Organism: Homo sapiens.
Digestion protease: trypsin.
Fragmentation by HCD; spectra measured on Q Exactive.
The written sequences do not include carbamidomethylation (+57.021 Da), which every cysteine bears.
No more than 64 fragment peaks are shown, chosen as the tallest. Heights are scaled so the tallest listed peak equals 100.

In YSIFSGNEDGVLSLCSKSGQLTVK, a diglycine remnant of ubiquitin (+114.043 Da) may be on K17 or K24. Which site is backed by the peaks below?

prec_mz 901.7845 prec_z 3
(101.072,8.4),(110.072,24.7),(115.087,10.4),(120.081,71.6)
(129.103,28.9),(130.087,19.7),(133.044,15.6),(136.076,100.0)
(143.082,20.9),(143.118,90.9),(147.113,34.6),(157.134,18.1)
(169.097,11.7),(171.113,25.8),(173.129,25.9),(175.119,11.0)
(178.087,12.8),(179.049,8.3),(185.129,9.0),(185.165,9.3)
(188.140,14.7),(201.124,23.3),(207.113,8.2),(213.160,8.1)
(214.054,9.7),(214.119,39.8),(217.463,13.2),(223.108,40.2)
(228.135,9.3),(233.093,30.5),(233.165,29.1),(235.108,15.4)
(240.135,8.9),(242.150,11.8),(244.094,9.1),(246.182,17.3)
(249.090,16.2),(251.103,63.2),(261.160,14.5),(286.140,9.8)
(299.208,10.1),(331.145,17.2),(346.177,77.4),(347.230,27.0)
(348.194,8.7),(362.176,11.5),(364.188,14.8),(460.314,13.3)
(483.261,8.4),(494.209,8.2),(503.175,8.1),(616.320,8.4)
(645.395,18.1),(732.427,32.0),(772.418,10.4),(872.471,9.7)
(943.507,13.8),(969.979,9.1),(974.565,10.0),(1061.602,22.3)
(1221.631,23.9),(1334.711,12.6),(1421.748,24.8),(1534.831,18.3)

YSIFSGNEDGVLSLCSK(+114.04)SGQLTVK, modified at K17. Fits K17, not K24: y1 at 147.113, y3 at 347.230 and y7 at 732.427.

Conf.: confident
Fragment matches: y1 at 147.113; y2 at 246.182; y3 at 347.230; y4 at 460.314; y6 at 645.395; y7 at 732.427; y8 at 974.565; y9 at 1061.602; y10 at 1221.631; y11 at 1334.711; y12 at 1421.748; y13 at 1534.831; b2 at 251.103; b3 at 364.188; y1-H2O at 129.103; y1-NH3 at 130.087; b2-H2O at 233.093; b3-H2O at 346.177; a2 at 223.108; int. SI-CO at 173.129; int. VL-CO at 185.165; int. SI at 201.124; int. FS-CO at 207.113; int. VL at 213.160; int. IF-CO at 233.165; int. FS at 235.108; int. QL at 242.150; int. NE at 244.094; int. IF at 261.160; int. SIF at 348.194; imm(Q) at 101.072; imm(F) at 120.081; imm(C(cam)) at 133.044; imm(Y) at 136.076